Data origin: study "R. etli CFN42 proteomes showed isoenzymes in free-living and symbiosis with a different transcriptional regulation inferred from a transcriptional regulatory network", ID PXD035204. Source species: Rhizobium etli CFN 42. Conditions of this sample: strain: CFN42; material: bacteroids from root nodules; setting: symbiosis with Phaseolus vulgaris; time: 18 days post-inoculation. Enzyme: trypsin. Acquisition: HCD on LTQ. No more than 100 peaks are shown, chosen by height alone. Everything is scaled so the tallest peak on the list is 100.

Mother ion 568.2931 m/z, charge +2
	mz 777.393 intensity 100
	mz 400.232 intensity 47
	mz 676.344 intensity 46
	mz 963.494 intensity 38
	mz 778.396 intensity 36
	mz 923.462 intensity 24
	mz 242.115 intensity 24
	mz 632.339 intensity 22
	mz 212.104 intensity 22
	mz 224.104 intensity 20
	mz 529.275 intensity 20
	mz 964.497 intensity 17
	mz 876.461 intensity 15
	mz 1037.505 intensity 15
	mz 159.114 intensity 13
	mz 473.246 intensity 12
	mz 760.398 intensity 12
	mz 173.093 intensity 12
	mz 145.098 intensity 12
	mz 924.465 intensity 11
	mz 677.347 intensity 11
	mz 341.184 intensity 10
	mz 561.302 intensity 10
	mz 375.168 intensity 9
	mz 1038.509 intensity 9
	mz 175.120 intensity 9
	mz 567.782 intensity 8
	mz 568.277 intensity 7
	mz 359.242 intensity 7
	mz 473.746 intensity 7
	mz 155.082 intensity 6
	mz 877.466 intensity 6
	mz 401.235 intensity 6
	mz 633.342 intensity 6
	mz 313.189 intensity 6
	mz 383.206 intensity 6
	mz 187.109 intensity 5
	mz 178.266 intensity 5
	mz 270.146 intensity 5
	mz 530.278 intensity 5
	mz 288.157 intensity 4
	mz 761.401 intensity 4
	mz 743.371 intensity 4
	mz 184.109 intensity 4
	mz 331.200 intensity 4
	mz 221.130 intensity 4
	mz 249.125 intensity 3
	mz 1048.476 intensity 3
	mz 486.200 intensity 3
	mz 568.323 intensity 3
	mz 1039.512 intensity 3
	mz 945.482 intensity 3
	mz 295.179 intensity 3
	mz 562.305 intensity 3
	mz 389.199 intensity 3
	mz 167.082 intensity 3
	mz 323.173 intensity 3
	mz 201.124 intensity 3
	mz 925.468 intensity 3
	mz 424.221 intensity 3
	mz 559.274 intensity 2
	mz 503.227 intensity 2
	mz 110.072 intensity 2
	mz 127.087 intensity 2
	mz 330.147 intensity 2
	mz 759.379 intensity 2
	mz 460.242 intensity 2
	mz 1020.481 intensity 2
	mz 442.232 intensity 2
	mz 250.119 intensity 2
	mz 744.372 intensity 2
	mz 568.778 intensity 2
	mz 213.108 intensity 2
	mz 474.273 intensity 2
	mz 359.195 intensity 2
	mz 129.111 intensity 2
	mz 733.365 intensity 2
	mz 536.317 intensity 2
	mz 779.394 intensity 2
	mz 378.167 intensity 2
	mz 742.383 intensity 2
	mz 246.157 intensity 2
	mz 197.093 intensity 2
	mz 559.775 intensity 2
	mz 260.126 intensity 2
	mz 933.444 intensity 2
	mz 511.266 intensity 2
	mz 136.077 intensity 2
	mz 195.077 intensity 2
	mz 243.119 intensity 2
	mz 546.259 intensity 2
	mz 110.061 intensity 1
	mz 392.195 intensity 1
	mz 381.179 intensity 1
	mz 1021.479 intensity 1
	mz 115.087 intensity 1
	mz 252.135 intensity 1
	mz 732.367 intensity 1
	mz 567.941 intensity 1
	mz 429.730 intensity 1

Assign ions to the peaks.
y1: 175.120
y2: 246.157
y4: 400.232
y5: 529.275
y6: 676.344
y7: 777.393
y7++: 389.199
y8: 876.461
y9: 963.494
b2: 173.093
b3: 260.126
b4: 359.195
b5: 460.242
y4-NH3: 383.206
y5-H2O: 511.266
y7-H2O: 759.379
y8-H2O++: 429.730
y9-H2O: 945.482
y9-H2O++: 473.246
b2-H2O: 155.082
b3-H2O: 242.115
b4-H2O: 341.184
b5-H2O: 442.232
a2: 145.098
a4: 331.200
SV-CO internal: 159.114
SV internal: 187.109
VT internal: 201.124
TF-CO internal: 221.130
TF internal: 249.125
TSV-H2O internal: 270.146
TSV internal: 288.157
TFE internal: 378.167
b3-H2O 13C: 243.119
y4 13C: 401.235
y9-H2O++ 13C: 473.746
y5 13C: 530.278
y6 13C: 677.347
y7 13C: 778.396
y7 13C2: 779.394
y8 13C: 877.466
y9 13C: 964.497

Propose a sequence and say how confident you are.
ATSVTFEPGAR - very high, 99%

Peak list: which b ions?
b2, b3, b4 and b5.